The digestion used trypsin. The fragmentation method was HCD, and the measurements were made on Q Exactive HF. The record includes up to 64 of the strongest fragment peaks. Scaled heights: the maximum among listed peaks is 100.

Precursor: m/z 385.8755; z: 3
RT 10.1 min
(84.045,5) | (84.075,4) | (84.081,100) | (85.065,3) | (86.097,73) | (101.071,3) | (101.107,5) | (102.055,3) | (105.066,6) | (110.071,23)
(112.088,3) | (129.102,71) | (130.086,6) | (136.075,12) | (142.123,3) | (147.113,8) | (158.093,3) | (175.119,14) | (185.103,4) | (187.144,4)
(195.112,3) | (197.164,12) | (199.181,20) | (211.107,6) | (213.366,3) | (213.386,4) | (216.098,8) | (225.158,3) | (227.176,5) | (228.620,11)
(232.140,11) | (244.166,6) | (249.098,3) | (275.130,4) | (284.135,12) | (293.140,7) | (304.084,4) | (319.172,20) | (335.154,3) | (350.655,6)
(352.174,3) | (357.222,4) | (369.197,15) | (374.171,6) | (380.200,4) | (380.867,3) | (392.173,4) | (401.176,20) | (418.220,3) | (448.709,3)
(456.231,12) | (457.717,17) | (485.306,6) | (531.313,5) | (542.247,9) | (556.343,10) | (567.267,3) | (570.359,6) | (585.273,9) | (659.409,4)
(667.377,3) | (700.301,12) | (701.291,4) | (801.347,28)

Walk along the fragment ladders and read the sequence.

The precursor ion at m/z 385.8755 carries charge 3+, so its neutral mass is 1154.605 Da.

We read the y series from the C-terminus, starting from water plus a proton (19.018):
y1 175.119: +156.101 = R
y2 232.140: +57.021 = G
y3 319.172: +87.032 = S
y4 456.231: +137.059 = H
y5 585.273: +129.042 = E
y6 700.301: +115.028 = D
y7 801.347: +101.046 = T
What is left from the last y ion to MH+: 354.26 = residues not identified by this step

Together the steps give [354.26 Da]TDEHSGR, with each open stretch written as its mass.

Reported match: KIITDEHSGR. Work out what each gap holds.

354.26 Da is KII, whose residues add up to 354.263.
Its calculated mass is 1154.604 Da, and the precursor gives 1154.605.

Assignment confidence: 99%
Fragment annotation: y1 (175.119), y2 (232.140), y3 (319.172), y4 (456.231), y4^2 (228.620), y5 (585.273), y5^2 (293.140), y6 (700.301), y6^2 (350.655), y7 (801.347), y7^2 (401.176), y8^2 (457.717), y1-17 (158.093), y5-18 (567.267), y5-18^2 (284.135), y7-18^2 (392.173), y8-18^2 (448.709), b2-17 (225.158), a1 (101.107), precursor-17^3 (380.200), int. II-28 (199.181), int. II (227.176), imm E-18 (84.045), imm K-17 (84.081), imm L/I (86.097), imm E (102.055), imm H (110.071), imm R-17 (112.088)